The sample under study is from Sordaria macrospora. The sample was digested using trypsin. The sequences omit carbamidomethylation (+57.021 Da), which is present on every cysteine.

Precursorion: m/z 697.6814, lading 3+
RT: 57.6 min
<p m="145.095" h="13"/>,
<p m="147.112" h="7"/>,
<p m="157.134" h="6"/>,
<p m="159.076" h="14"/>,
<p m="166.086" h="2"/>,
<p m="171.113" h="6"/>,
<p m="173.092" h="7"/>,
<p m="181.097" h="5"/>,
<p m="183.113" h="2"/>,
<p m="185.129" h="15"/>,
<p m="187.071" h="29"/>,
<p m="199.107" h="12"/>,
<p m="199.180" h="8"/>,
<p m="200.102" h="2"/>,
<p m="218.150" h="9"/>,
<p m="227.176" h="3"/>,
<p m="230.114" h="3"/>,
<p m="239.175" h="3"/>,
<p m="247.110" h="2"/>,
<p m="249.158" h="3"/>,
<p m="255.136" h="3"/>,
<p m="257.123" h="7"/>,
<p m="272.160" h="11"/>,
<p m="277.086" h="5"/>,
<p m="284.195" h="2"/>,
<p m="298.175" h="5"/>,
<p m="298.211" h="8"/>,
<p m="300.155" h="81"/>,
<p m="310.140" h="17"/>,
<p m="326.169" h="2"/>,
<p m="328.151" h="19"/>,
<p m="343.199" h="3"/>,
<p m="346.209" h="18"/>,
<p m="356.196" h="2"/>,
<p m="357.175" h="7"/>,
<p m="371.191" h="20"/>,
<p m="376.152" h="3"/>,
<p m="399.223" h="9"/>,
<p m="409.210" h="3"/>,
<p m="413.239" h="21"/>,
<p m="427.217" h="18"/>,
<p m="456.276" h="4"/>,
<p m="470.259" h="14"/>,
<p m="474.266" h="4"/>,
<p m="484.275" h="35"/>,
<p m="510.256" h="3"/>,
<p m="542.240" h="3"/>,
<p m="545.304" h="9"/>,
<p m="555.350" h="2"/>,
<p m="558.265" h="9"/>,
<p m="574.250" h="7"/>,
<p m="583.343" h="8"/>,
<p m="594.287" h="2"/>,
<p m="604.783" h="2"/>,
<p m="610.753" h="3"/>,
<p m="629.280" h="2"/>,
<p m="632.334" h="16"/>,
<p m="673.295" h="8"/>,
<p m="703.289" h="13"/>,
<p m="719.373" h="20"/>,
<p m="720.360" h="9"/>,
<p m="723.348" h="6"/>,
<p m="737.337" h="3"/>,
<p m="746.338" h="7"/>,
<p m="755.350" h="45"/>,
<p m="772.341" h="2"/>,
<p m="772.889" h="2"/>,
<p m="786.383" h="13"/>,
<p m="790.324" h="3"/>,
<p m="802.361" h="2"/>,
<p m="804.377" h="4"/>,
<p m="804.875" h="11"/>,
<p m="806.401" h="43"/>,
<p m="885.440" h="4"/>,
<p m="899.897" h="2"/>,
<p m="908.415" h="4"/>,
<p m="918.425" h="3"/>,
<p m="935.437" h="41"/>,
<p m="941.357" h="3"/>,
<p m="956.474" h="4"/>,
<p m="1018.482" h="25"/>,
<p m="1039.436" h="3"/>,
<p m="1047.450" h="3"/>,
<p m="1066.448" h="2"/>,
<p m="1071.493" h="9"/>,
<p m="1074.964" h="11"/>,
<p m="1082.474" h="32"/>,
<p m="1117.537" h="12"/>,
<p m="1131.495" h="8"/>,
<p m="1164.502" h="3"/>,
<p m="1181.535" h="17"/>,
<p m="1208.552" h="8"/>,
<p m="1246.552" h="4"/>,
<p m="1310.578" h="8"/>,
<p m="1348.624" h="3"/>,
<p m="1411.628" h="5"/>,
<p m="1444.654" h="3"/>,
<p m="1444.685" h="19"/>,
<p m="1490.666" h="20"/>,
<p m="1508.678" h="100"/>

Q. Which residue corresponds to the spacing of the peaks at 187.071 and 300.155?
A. With a residue mass of 113.084, leucine or isoleucine (L/I) matches the gap of 113.084.

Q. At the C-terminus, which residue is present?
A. K, lysine.

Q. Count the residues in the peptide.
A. Residues: 21.

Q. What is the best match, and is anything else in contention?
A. DAIIAVPTEVM(+15.99)ESSSAQGAAK
Confidence: very strong, 99%

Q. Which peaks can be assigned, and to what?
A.
147.112: y1
218.150: y2
145.095: y3²⁺
346.209: y4
474.266: y5
545.304: y6
632.334: y7
719.373: y8
806.401: y9
935.437: y10
1082.474: y11
1181.535: y12
1310.578: y13
1411.628: y14
1508.678: y15
804.377: y16²⁺
187.071: b2
300.155: b3
413.239: b4
484.275: b5
583.343: b6
918.425: y10-NH3
1018.482: y11-CH4SO
1117.537: y12-CH4SO
1164.502: y12-NH3
1444.685: y15-CH4SO
1490.666: y15-H2O
746.338: y15-NH3²⁺
159.076: a2
272.160: a3
555.350: a6
157.134: int. AI-CO
171.113: int. AV
181.097: int. PT-H2O
185.129: int. AI
199.107: int. PT
199.180: int. II-CO
200.102: int. AQ
227.176: int. II
247.110: int. VM(+15.99)
257.123: int. AQG
277.086: int. M(+15.99)E
284.195: int. IAV
298.175: int. VPT
298.211: int. AII
310.140: int. PTE-H2O
328.151: int. PTE
376.152: int. EVM(+15.99)
427.217: int. VPTE
574.250: int. PTEVM(+15.99)
Apparently also in the isolation window: TAGAQVIANSGHDDMIHDAVLDYYGR, charge 4, m/z 698.08; its peaks: b2 173.092, b3 230.114, y4 558.265, y5 673.295, y7 885.440, y8 956.474